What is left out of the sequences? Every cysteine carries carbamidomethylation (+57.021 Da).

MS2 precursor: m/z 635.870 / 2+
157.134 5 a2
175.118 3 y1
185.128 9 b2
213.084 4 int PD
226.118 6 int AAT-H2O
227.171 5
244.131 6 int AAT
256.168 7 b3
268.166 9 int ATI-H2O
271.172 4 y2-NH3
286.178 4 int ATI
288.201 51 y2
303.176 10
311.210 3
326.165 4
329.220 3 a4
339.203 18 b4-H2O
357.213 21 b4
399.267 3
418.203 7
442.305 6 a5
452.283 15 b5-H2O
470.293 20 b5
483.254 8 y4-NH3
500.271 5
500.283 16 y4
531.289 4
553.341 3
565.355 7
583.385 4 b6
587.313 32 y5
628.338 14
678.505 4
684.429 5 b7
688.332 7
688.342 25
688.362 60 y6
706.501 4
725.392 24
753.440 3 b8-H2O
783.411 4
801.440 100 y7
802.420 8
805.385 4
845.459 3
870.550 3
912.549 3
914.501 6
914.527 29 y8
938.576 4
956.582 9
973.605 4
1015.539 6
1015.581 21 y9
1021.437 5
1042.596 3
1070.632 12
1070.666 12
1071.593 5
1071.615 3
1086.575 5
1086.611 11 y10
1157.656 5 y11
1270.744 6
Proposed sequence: IAATILTSPDLR
ID confidence: 0.99
Modifications: none | Explained intensity: 67% | Protein: Aspartate aminotransferase, mitochondrial (Got2, P05202) | Taxon: Mus musculus | Observed mass: 1269.725 Da | Order taken from the database: P9-D10

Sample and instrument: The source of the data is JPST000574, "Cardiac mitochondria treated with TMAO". The analysed material came from Mus musculus. The sample: run type: fraction series; material: cardiac mitochondria; extract: SDS-PAGE in-gel tryptic digest. Digest: trypsin. Tandem mass spectra were obtained on TripleTOF 5600.